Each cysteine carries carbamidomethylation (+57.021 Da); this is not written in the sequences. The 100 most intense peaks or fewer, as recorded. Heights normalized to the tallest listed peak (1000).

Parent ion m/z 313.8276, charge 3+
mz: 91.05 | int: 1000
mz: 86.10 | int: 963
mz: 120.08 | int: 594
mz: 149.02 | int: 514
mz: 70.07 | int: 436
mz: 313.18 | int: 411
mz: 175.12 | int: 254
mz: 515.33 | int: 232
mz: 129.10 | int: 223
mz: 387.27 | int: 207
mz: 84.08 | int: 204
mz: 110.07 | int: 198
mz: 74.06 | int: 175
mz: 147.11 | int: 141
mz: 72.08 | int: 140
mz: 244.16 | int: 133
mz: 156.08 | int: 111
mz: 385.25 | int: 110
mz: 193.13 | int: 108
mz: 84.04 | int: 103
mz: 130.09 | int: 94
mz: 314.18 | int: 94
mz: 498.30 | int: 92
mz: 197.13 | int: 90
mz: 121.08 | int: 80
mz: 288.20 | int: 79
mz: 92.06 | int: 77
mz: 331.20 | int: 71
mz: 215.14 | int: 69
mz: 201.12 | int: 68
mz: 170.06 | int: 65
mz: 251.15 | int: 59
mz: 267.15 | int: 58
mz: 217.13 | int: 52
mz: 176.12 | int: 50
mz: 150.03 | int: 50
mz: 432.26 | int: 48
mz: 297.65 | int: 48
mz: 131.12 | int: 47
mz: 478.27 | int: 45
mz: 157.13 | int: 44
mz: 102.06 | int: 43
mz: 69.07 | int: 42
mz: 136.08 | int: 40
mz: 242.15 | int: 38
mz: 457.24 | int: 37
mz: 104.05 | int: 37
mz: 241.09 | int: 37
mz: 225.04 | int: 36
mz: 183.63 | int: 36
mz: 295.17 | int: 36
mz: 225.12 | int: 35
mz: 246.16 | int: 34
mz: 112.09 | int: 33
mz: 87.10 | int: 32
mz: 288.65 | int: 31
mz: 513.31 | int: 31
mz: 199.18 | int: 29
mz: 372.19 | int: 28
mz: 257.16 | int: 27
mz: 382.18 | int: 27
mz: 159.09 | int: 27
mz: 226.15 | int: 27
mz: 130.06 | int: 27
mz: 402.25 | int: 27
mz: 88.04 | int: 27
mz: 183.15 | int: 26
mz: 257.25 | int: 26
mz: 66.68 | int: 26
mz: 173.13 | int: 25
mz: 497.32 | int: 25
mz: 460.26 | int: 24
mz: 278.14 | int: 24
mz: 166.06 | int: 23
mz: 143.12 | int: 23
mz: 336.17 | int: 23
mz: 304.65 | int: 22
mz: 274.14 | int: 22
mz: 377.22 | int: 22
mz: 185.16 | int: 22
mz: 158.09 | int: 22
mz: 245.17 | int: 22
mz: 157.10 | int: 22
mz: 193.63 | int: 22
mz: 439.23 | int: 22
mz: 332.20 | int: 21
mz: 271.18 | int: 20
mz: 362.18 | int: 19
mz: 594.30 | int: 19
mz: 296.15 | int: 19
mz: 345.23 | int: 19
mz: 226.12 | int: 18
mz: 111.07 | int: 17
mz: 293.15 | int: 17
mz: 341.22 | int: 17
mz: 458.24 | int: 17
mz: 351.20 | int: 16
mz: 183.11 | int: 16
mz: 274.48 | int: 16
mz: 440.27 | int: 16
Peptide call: TPFHTSLH
Assignment confidence: 0.30
Competing matches: n/a
Observed mass: 938.461 Da
Peak labels: 156.08 = y1, 457.24 = y4, 594.30 = y5, 297.65 = y5++, 251.15 = y2-H2O, 439.23 = y4-H2O, 288.65 = y5-H2O++, 362.18 = y6-H2O++, 74.06 = a1, 382.18 = int. PFH, 70.07 = immonium P, 86.10 = immonium L/I, 110.07 = immonium H, 120.08 = immonium F, 87.10 = immonium L/I M+1, 111.07 = immonium H M+1, 121.08 = immonium F M+1

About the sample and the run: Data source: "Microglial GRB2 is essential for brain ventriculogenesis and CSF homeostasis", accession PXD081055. Organism of origin: Mus musculus. Experimental condition: material: whole brain; genotype: microglia-specific Grb2 knockout (Cx3cr1-Cre Grb2 fl/fl); health: hydrocephalus. The digesting enzyme was trypsin. The instrument was Q Exactive Plus, and the fragmentation method was HCD.